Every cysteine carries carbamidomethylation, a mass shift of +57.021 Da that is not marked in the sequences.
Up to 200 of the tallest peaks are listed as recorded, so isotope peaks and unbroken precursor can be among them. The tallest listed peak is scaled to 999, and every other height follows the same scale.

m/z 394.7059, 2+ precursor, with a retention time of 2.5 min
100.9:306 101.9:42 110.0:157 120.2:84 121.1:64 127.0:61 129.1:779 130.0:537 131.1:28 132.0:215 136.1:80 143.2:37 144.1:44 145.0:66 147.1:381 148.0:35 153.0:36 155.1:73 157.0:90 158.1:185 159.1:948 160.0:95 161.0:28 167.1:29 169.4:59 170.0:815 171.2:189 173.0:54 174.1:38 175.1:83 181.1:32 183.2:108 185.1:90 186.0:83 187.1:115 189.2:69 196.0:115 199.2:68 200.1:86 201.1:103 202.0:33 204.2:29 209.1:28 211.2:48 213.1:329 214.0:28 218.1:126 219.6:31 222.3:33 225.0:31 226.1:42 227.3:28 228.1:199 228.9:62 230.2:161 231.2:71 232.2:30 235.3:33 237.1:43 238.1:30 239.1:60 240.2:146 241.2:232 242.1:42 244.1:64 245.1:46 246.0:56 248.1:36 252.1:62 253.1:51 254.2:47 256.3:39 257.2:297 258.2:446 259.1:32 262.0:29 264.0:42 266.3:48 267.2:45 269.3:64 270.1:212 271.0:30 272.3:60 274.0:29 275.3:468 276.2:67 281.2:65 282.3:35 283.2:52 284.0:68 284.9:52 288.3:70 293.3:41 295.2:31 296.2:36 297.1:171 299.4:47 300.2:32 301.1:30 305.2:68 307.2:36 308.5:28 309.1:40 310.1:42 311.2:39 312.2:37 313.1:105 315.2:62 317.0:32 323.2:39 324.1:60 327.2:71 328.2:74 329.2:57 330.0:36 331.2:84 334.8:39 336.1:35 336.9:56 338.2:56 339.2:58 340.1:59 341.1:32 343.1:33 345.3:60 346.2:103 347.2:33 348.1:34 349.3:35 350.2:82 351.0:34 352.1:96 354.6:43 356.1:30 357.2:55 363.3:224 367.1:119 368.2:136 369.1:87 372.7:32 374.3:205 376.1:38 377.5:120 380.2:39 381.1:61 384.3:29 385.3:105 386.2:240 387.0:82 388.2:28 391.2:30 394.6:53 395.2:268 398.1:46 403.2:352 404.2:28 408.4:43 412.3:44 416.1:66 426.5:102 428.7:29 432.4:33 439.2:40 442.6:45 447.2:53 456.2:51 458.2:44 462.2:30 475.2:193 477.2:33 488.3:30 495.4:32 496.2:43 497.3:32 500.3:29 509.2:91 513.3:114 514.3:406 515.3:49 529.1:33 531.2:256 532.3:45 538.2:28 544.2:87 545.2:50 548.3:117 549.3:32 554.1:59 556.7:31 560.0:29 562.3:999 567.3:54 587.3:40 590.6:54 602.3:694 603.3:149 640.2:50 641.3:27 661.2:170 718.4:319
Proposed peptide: WAQGAGAK (0.99)
Elemental formula: C35H53N11O10 | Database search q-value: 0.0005 | Order taken from the database: none
Identified fragments:
129.1: y1-H2O
147.1: y1
201.1: y2-NH3
218.1: y2
230.2: a2
240.2: b2-H2O
257.2: y3-H2O
258.2: b2
275.3: y3
346.2: y4
368.2: b3-H2O
386.2: b3
403.2: y5
404.2: y5 isotope
514.3: b5
515.3: b5 isotope
531.2: y6
532.3: y6 isotope
602.3: y7
603.3: y7 isotope

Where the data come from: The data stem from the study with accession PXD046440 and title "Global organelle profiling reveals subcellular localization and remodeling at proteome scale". Species in the dataset: Homo sapiens and Human coronavirus OC43. Conditions of this sample: strain: HEK293; material: cells. The digestion used trypsin. Precursors were fragmented using HCD; instrument: Orbitrap Fusion Lumos. Expect fragment mass errors of up to 0.5 m/z.